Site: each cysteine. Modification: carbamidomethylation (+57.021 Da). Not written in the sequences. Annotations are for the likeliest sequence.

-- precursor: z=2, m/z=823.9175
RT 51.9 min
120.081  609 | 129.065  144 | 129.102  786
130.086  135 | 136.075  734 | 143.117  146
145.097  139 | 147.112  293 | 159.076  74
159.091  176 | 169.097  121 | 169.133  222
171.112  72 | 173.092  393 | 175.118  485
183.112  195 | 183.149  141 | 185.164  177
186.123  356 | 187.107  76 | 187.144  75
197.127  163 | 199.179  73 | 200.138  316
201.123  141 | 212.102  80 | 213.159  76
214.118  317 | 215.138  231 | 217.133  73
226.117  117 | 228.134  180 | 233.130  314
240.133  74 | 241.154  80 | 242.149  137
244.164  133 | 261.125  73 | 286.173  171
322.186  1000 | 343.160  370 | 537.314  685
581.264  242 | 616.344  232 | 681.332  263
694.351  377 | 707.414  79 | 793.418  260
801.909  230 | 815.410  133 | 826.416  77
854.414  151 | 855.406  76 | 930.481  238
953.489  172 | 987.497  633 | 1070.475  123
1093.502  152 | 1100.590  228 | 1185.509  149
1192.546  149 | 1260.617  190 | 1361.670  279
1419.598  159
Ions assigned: 175.12: y1 | 322.19: y2 | 581.26: y5 | 694.35: y6 | 793.42: y7 | 930.48: y8 | 987.50: y9 | 1100.59: y10 | 1260.62: y11 | 1361.67: y12 | 681.33: y12²⁺ | 173.09: b2 | 286.17: b3 | 854.41: b8 | 953.49: b9 | 145.10: a2 | 826.42: a8 | 815.41: prec-NH3²⁺ | 120.08: Imm-F
Top hit: TAITCLGHVLGSDFR
Conf.: 0.99
Chemical formula: C71H115N21O22S; Precursor error: -2.5 ppm; Matched intensity: 40%; Bond coverage: 11 of 14; Observed mass: 1645.820 Da

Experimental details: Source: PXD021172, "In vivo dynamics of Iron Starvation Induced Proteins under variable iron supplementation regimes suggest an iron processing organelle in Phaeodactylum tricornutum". The biological source of the sample is Phaeodactylum tricornutum. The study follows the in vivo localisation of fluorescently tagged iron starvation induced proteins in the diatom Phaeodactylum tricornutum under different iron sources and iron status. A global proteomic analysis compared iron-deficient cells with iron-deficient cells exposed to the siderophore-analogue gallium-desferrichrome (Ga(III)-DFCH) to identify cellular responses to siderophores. Recorded for this sample: material: cells. The proteins underwent trypsin digestion. Which instrument? Q Exactive Plus.